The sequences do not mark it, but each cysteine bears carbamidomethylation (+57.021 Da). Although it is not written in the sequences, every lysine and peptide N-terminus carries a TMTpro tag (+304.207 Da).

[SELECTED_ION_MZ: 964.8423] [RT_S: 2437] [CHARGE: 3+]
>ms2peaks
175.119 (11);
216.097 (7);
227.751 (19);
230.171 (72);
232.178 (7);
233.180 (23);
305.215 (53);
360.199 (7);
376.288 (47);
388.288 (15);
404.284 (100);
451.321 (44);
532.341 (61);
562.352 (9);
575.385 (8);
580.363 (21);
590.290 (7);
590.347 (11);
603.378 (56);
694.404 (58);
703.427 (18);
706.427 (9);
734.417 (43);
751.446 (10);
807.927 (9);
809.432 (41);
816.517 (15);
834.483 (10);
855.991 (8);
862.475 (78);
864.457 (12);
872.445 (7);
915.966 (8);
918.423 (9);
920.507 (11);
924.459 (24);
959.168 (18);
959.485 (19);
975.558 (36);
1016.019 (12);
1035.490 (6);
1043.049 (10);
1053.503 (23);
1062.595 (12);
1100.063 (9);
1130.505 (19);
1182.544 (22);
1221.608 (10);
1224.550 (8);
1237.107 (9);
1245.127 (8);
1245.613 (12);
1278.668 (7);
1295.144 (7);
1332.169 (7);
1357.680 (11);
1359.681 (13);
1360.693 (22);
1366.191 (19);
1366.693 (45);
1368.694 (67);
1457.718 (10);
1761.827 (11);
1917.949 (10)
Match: VQAMQISSEKEEDDNEK, probability 99%
Mass error: +1.6 ppm
Bond coverage: 16 of 16
Species: Homo sapiens
Observed mass: 2891.505 Da
Explained peaks: 305.215 (cleaved tag), 376.288 (a1+), 404.284 (b1+), 451.321 (y1+), 532.341 (b2+), 562.352 (y2-H2O+), 575.385 (a3+), 580.363 (y2+), 603.378 (b3+), 694.404 (y3+), 706.427 (a4+), 734.417 (b4+), 807.927 (y8++), 809.432 (y4+), 834.483 (a5+), 855.991 (b10++), 862.475 (b5+), 872.445 (y9++), 915.966 (y10++), 920.507 (b11++), 924.459 (y5+), 959.168 (parent-NH3+++), 959.485 (y11++), 975.558 (b6+), 1016.019 (y12++), 1035.490 (y6-H2O+), 1053.503 (y6+), 1062.595 (b7+), 1100.063 (b14++), 1182.544 (y7+), 1221.608 (b16++), 1245.127 (y16++), 1278.668 (b9+), 1917.949 (y11+)

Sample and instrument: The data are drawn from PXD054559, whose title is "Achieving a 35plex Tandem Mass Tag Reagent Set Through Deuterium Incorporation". Material from Homo sapiens was analysed. The study extends TMTpro isobaric tagging to a 35-plex set by adding deuterium-containing reporter variants, normalising non-deuterated and deuterated channels as separate sub-plexes joined by a bridge channel. The approach was applied to compare protein expression between human cell lines and to a cysteine chemoproteomics experiment for compounds binding Pin1 cysteine-113. The peptides result from digestion with trypsin. Precursors were fragmented using HCD.